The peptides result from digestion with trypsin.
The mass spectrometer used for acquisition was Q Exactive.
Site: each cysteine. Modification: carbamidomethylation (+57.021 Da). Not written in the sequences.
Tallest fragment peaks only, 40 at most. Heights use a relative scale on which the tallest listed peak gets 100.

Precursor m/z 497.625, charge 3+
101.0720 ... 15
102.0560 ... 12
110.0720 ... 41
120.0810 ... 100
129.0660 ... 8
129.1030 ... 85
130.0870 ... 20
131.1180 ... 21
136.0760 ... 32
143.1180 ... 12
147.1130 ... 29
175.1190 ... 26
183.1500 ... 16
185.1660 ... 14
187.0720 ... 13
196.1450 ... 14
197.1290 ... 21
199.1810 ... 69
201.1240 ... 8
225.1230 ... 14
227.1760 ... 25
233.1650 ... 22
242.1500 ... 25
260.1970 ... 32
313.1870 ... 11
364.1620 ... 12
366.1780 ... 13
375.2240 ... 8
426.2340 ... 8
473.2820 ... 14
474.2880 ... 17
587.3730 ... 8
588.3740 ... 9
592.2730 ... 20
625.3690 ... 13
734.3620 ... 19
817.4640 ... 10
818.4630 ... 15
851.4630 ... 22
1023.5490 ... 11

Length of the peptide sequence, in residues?
It contains 13 residues.

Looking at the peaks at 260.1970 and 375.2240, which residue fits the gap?
Observed difference: 115.0270. Matching residue: aspartate (D). Residue mass: 115.0269.

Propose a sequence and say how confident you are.
ILLQATPEHIDLK (very strong)

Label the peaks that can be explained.
129.1030  y1-H2O
199.1810  a2
110.0720  H immonium
260.1970  y2
147.1130  y1
227.1760  b2
851.4630  y7
592.2730  internal PEHID
130.0870  y1-NH3
101.0720  Q immonium
625.3690  y5
366.1780  internal HID
364.1620  internal PEH
102.0560  E immonium
1023.5490  y9
313.1870  y5++
375.2240  y3
426.2340  y7++

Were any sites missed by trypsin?
No missed cleavages.

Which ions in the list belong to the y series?
y1, y2, y3, y5, y7 and y9.